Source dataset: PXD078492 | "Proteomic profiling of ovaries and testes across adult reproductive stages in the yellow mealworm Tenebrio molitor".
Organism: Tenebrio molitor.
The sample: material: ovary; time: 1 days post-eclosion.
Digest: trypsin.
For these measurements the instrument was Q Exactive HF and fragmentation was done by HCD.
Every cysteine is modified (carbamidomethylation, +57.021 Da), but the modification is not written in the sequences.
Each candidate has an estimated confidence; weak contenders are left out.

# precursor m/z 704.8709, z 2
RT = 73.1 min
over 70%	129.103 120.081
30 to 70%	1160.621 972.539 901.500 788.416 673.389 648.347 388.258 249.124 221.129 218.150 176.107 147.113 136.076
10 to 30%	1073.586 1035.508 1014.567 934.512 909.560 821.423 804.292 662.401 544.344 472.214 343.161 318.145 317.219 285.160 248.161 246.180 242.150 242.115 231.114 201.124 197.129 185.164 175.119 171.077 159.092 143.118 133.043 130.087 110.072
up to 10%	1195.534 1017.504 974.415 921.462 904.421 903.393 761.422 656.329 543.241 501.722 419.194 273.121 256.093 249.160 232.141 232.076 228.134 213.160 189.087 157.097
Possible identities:
1. FTSTALDEGVAAVK (almost certain, 99%)
Modified residues: none | Formula: C62H101N15O22 | Mass error: +1.9 ppm | Intensity explained: 56% | Bond coverage: 11 of 13 | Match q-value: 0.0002 | Protein: N-acetylneuraminate lyase (GEV33_004744, A0A8J6LFD9) | Position in protein: 171-184 | Species: Tenebrio molitor
Annotation:
120.081  F immonium
129.103  y1-H2O
221.129  a2
788.416  y8
901.500  y9
147.113  y1
972.539  y10
1160.621  y12
249.124  b2
673.389  y7
388.258  y4
130.087  y1-NH3
231.114  b2-H2O
544.344  y6
1073.586  y11
318.145  b3-H2O
242.150  internal-VAA
171.077  internal-TS-H2O
317.219  y3
246.180  y2
157.097  internal-GV
228.134  internal-GVA
189.087  internal-TS
419.194  b4-H2O